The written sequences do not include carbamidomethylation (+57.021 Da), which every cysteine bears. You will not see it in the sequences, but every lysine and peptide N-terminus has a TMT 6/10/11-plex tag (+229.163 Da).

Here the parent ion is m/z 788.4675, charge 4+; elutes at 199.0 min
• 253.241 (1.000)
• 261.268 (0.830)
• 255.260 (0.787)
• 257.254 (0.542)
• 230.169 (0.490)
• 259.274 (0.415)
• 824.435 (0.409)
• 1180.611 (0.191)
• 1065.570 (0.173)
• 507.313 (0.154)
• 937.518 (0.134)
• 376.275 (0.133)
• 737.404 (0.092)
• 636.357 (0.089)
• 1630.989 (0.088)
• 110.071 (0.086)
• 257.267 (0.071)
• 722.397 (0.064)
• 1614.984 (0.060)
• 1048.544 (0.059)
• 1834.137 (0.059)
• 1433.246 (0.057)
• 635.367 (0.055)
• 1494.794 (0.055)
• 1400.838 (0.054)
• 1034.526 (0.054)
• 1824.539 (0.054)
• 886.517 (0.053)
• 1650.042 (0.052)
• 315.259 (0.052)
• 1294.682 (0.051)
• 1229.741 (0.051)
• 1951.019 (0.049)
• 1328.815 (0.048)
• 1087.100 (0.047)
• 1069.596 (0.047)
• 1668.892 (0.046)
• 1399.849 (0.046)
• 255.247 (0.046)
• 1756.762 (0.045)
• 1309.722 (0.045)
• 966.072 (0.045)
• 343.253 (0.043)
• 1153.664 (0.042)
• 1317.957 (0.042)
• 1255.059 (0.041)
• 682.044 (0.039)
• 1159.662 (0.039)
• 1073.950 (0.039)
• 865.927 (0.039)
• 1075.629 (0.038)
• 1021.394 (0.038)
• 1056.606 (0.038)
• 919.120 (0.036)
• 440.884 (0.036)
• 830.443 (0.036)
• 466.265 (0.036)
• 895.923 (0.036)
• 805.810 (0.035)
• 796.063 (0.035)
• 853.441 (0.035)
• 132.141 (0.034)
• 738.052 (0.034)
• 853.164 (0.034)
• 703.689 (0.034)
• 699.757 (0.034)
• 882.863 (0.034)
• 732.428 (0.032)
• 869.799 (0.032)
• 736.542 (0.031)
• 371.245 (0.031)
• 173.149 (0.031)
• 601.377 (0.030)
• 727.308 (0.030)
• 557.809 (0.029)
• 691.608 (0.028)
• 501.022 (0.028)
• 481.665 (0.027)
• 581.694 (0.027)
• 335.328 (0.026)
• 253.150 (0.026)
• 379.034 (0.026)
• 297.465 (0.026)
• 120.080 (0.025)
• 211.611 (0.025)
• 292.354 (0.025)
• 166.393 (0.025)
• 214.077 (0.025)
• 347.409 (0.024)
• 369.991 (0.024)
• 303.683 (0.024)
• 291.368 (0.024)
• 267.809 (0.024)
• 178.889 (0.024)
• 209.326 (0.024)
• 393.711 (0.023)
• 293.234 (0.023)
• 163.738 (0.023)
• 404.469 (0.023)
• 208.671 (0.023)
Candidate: IKGLEETVATLKDQLSTEMK
Estimated confidence: 0.99
Elemental formula: C128[13C]16H248N28[15N]4O42S | Calculated monoisotopic mass: 3149.8393 Da | Error: +0.5 ppm | Bond coverage: 12 of 19 | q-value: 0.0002 | Stretches of unproven order: K2-T7, T10-K12
Fragment ions:
230.169: intact tag
824.435: y5
1180.611: y8
1065.570: y7
507.313: y2
937.518: y6
376.275: y1
737.404: y4
636.357: y3
1048.544: y7-NH3
315.259: a1
1229.741: b7
1328.815: b8
1399.849: b9
343.253: b1

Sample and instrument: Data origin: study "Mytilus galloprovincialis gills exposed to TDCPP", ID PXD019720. Biological source: Mytilus galloprovincialis. Recorded for this sample: run type: fraction series; material: gills; mixed conditions: control, solvent control (acetone) and TDCPP 10 µg/L at 7 and 28 days; extract: high pH reversed-phase peptide fraction; fraction: fraction 7. The proteins were cleaved with trypsin. Mass spectrometer: LTQ Orbitrap Elite.